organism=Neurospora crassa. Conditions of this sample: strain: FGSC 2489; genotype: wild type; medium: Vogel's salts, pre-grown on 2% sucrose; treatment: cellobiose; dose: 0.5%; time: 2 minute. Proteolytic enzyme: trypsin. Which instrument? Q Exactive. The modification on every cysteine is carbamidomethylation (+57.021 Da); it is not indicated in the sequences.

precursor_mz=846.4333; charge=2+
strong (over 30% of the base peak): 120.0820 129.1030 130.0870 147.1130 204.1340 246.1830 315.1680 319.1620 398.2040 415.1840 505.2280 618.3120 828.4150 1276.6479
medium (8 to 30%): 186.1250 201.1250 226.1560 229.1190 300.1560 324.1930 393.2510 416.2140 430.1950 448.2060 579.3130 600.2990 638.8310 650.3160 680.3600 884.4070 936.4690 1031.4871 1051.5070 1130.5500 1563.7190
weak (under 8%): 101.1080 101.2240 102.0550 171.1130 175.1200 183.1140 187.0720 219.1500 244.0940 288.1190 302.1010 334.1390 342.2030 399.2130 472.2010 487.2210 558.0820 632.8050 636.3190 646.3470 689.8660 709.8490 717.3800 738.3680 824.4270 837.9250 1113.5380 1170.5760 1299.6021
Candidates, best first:
  KADTPKDQQTGEFVK (99%)
Precursor error: -0.3 ppm
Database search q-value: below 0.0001
Neutral mass: 1690.852 Da
Residues the ladder does not order: K1-D3, P5-K6
Marked peaks:
a1+	101.11
Imm-E	102.06
Imm-F	120.08
y1-H2O+	129.10
y1-NH3+	130.09
y1+	147.11
b2-NH3+	183.11
y2+	246.18
int(ADT)	288.12
b3+	315.17
int(GEF)	334.14
y3+	393.25
b4-H2O+	398.20
b4+	416.21
y5+	579.31
y11++	638.83
b12++	650.32
y6+	680.36
b7-H2O+	738.37
precursor-NH3++	837.93
y8+	936.47
y9+	1051.51
b10+	1113.54
b11+	1170.58
y11+	1276.65
b12+	1299.60